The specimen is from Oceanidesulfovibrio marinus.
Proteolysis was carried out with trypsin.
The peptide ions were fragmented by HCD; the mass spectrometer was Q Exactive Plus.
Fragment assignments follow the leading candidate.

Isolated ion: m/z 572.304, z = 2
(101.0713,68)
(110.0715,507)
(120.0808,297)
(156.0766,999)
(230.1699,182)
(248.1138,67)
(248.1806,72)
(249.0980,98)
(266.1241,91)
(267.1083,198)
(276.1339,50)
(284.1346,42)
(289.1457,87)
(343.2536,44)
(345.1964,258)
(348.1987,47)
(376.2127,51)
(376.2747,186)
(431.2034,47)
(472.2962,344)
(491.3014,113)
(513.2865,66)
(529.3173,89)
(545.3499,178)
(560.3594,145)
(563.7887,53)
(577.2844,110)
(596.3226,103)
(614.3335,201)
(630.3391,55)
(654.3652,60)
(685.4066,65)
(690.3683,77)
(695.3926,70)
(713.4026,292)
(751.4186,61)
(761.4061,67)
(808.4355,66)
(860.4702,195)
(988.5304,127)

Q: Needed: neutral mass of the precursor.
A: 1142.593 Da, which is the difference m/z − 1.00728 multiplied by 2.

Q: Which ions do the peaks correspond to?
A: 156.0766 is y1, 284.1346 is y2, 431.2034 is y3, 345.1964 is b1, 513.2865 is b3, 614.3335 is b4, 713.4026 is b5, 860.4702 is b6, 988.5304 is b7, 266.1241 is y2-H2O, 267.1083 is y2-NH3, 596.3226 is b4-H2O, 695.3926 is b5-H2O, 685.4066 is a5, 563.7887 is parent-NH3^2, 276.1339 is int FQ, 101.0713 is imm(Q), 110.0715 is imm(H), 120.0808 is imm(F), 230.1699 is whole tag

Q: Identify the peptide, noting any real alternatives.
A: (+229.16)-DPATVFQH
Estimated probability: 99%
Competing matches: none

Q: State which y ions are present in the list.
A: y1, y2 and y3.

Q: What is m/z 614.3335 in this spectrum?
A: The annotation at m/z 614.3335 is b4, which stands for the first 4 residues (DPAT), charge 1+.

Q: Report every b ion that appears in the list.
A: b1, b3, b4, b5, b6 and b7.

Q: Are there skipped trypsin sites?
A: It has none.